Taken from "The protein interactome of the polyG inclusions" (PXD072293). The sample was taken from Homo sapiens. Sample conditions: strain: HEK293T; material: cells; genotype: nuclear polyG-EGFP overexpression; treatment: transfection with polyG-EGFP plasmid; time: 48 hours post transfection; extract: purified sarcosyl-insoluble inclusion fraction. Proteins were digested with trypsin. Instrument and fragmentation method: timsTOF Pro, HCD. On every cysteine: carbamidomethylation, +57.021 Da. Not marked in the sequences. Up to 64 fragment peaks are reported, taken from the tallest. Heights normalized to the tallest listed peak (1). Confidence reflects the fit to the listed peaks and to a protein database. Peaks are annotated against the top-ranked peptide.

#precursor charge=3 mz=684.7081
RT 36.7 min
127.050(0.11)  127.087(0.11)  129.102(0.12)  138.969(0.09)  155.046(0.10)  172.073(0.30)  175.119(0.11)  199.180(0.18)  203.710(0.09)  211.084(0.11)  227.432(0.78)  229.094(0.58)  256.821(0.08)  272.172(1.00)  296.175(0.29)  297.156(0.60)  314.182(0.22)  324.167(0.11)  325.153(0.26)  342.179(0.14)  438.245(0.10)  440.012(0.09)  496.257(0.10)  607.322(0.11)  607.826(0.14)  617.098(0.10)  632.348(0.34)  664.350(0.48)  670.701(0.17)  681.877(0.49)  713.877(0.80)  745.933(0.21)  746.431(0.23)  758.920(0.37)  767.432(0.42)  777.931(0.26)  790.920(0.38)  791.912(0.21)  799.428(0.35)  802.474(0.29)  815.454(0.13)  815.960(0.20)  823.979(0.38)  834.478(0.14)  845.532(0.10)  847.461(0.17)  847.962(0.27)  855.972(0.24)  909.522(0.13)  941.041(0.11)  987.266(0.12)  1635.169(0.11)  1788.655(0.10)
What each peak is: y(2) at 272.172; y(12) 2+ at 713.877; b(3) at 229.094; y(12)-CH4SO 2+ at 681.877; y(11) 2+ at 664.350; y(13)-CH4SO 2+ at 767.432; y(13)-NH3 2+ at 790.920; y(13) 2+ at 799.428; y(11)-CH4SO 2+ at 632.348; b(2) at 172.073; y(14)-NH3 2+ iso1 at 847.962; b(4)-NH3 at 325.153; y(14) 2+ at 855.972; a(4) at 314.182; y(14)-NH3 2+ at 847.461; y(10) 2+ iso1 at 607.826; b(4) at 342.179; b(3)-H2O at 211.084; y(1) at 175.119; y(10) 2+ at 607.322; b(4)-H2O at 324.167; b(2)-NH3 at 155.046
Best match: GNGLIK[Carbamyl]VNGRPLEM[Oxidation]IEPR
Match confidence: good, 90%
Competing matches: none in contention
Modified residues: carbamylation on K6 and oxidation on M14; Monoisotopic mass: 2051.0946 Da; Mass error: +3.8 ppm; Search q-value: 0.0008; Residues whose order the peaks leave open: G1-N2, G9-E16